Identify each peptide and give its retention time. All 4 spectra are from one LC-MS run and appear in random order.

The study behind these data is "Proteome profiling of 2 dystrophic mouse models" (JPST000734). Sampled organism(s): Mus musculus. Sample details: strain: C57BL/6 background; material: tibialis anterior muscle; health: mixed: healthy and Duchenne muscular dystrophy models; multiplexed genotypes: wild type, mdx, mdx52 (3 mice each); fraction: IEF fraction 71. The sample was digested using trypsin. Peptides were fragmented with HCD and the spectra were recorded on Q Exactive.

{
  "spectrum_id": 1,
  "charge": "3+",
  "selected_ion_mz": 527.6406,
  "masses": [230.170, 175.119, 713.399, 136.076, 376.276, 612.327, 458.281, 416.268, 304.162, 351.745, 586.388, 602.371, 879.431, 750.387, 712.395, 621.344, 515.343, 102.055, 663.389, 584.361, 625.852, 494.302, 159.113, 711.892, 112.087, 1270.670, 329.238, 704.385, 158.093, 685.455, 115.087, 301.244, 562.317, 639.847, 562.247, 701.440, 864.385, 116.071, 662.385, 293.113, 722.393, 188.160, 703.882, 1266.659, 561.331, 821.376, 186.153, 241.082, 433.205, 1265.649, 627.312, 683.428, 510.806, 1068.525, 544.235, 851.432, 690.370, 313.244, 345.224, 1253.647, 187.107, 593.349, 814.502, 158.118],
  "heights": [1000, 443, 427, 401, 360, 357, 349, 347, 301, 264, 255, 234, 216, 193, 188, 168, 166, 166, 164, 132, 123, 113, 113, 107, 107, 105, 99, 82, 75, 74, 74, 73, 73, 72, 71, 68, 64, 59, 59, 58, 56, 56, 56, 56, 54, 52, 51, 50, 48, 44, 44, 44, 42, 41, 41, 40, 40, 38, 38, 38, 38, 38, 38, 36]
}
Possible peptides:
- [TMT6plex]-K[Succinyl]YEEVARK[TMT6plex] | fairly confident, 90%
Ion assignments:
376.276	y1+ +K[TMT6plex]
351.745	y4++ +VAR
416.268	y5++ +E
562.317	y7++ +YE
458.281	b1+ +[TMT6plex]-K[Succinyl]
621.344	b2+ +Y
750.387	b3+ +E
879.431	b4+ +E
586.388	y3-NH3+
685.455	y4-NH3+
814.502	y5-NH3+
593.349	a2+
722.393	a3+
851.432	a4+
102.055	immonium E
112.087	immonium R-NH3
136.076	immonium Y
230.170	tag ion
Retention time: 27.9 min

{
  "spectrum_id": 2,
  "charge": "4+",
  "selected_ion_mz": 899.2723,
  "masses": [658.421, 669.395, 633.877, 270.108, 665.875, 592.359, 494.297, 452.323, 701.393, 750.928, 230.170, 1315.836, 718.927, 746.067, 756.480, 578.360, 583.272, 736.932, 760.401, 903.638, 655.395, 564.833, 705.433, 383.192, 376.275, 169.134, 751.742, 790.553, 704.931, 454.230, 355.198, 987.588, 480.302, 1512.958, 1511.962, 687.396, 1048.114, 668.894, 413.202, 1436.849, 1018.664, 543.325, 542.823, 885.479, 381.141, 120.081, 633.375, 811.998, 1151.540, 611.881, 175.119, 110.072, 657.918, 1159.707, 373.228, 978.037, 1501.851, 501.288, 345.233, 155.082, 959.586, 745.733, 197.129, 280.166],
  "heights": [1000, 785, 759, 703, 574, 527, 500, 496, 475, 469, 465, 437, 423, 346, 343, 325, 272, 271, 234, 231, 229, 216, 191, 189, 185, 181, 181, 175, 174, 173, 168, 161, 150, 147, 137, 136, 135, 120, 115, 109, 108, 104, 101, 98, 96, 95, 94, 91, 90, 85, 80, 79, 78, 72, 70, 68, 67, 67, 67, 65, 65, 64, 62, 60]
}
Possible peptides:
- [TMT6plex]-E[Methyl]QK[TMT6plex]EPVM[Oxidation]AVPGDLAEPVPSLDLGK[TMT6plex]K[TMT6plex] | fairly confident, 90%
Ion assignments:
376.275	y1+ +K[TMT6plex]
790.553	y3+ +GK[TMT6plex]
903.638	y4+ +L
452.323	y4++
1018.664	y5+ +D
1315.836	y8+ +PSL
658.421	y8++
1511.962	y10+ +PV
756.480	y10++
373.228	b1+ +[TMT6plex]-E[Methyl]
501.288	b2+ +Q
987.588	b4+ +K[TMT6plex]E
494.297	b4++
542.823	b5++ +P
592.359	b6++ +V
665.875	b7++ +M[Oxidation]
701.393	b8++ +A
750.928	b9++ +V
885.479	b12++ +PGD
811.998	y11-H2O++
1436.849	b9-CH4SO+
345.233	a1+
959.586	a4+
155.082	internal-PG
169.134	internal-PV-CO
197.129	internal-PV
270.108	internal-PGD
383.192	internal-PGDL
413.202	internal-PSLD
454.230	internal-PGDLA
583.272	internal-PGDLAE
230.170	tag ion
543.325	b5++ isotope
1512.958	y10+ isotope
Retention time: 49.3 min

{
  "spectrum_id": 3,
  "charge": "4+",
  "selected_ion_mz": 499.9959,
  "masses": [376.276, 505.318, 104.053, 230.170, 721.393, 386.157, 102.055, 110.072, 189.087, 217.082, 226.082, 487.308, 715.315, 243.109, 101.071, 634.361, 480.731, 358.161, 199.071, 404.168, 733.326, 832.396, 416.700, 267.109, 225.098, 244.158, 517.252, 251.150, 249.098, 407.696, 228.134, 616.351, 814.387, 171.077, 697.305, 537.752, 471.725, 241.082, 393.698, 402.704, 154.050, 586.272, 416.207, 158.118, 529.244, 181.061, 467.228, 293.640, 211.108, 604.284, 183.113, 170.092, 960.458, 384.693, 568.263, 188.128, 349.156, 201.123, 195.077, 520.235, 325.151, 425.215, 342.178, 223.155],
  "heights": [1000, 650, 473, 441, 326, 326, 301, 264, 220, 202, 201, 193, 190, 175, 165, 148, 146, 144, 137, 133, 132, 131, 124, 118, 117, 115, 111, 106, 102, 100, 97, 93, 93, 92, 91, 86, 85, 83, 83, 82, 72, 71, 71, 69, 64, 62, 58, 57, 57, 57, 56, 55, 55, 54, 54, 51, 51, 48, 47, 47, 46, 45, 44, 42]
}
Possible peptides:
- EHHLSEVQNMASEEK[TMT6plex] | confident, 99%
Ion assignments:
376.276	y1+ +K[TMT6plex]
505.318	y2+ +E
634.361	y3+ +E
721.393	y4+ +S
267.109	b2+ +EH
404.168	b3+ +H
517.252	b4+ +L
604.284	b5+ +S
733.326	b6+ +E
832.396	b7+ +V
416.700	b7++
960.458	b8+ +Q
480.731	b8++
537.752	b9++ +N
487.308	y2-H2O+
244.158	y2-H2O++
616.351	y3-H2O+
249.098	b2-H2O+
386.157	b3-H2O+
586.272	b5-H2O+
293.640	b5-H2O++
715.315	b6-H2O+
358.161	b6-H2O++
814.387	b7-H2O+
407.696	b7-H2O++
471.725	b8-H2O++
529.244	b9-NH3++
102.055	a1+
183.113	internal-LS-H2O
189.087	internal-SE-CO
199.071	internal-SE-H2O
201.123	internal-LS
217.082	internal-SE
223.155	internal-HL-CO
228.134	internal-VQ
243.109	internal-QN
251.150	internal-HL
342.178	internal-VQN
467.228	internal-HLSE
101.071	immonium Q
104.053	immonium M
110.072	immonium H
230.170	tag ion
Retention time: 25.7 min

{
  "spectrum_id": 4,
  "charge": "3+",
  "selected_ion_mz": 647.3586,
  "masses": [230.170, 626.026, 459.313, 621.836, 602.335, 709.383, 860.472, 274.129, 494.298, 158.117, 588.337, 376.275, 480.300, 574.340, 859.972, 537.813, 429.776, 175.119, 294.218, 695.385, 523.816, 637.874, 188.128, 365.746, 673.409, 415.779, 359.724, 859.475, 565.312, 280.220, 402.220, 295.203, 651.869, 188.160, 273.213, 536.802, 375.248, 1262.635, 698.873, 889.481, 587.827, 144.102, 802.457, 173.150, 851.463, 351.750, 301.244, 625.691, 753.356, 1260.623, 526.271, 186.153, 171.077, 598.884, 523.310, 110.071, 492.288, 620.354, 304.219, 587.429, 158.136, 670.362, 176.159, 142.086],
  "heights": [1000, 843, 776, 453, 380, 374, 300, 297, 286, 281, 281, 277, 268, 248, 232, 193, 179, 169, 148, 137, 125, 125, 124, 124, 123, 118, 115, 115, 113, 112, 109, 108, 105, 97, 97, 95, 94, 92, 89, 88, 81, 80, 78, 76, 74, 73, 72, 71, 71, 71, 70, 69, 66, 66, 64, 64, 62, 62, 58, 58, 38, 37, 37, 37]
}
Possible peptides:
- [TMT6plex]-K[TMT6plex]E[Methyl]QESEVDM[Oxidation]K[TMT6plex] | fairly confident, 90%
Ion assignments:
376.275	y1+ +K[TMT6plex]
523.310	y2+ +M[Oxidation]
587.429	b1+ +[TMT6plex]-K[TMT6plex]
294.218	b1++
365.746	b2++ +E[Methyl]
429.776	b3++ +Q
494.298	b4++ +E
537.813	b5++ +S
602.335	b6++ +E
651.869	b7++ +V
709.383	b8++ +D
459.313	y2-CH4SO+
574.340	y3-CH4SO+
673.409	y4-CH4SO+
889.481	y6-CH4SO+
626.026	prec-CH4SO+++
230.170	tag ion
Retention time: 22.9 min